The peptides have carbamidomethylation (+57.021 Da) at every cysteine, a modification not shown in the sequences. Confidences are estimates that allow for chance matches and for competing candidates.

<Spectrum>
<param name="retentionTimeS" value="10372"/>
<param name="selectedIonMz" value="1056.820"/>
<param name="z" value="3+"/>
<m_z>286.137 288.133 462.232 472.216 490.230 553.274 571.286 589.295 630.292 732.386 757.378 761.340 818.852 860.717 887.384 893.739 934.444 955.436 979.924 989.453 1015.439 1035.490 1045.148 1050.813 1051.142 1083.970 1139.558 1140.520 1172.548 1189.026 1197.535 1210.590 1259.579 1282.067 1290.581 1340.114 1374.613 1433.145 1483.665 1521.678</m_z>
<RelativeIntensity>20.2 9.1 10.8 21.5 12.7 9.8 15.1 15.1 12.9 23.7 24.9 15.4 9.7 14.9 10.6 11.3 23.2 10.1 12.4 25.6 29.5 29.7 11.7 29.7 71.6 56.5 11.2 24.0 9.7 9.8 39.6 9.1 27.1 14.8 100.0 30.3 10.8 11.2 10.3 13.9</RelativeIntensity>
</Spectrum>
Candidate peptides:
- TTTWVWNLHANAHDFDSHTSDLEEVSR (high)
Molecular formula: C138H198N40O47; Bond coverage: 18 of 26; Precursor neutral mass: 3167.438 Da; Stretches of unproven order: N11-A12, S20-D21, L22-R27
Labelled peaks:
286.137,b3-H2O
288.133,internal TW
462.232,a4
472.216,b4-H2O
490.230,b4
571.286,b5-H2O
589.295,b5
630.292,y11++
732.386,y6
761.340,y13++
818.852,y14++
887.384,y15++
934.444,y8
955.436,b16++
979.924,y17++
989.453,y25+++
1015.439,y18++
1035.490,y9
1050.813,p-H2O+++
1051.142,p-NH3+++
1083.970,y19++
1139.558,b9
1140.520,y20++
1172.548,y10
1189.026,y21-NH3++
1197.535,y21++
1210.590,b10
1259.579,y11
1282.067,y22-NH3++
1290.581,y22++
1374.613,y12
1433.145,y24++
1483.665,y25++
1521.678,y13

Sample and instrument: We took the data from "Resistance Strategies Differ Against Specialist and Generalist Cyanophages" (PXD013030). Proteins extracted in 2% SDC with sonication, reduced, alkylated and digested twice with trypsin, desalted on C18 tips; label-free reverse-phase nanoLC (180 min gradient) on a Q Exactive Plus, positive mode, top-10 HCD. Recorded for this sample: organism: Synechococcus; treatment: cyanophage infection. For digestion, trypsin was used. Fragmentation method: HCD.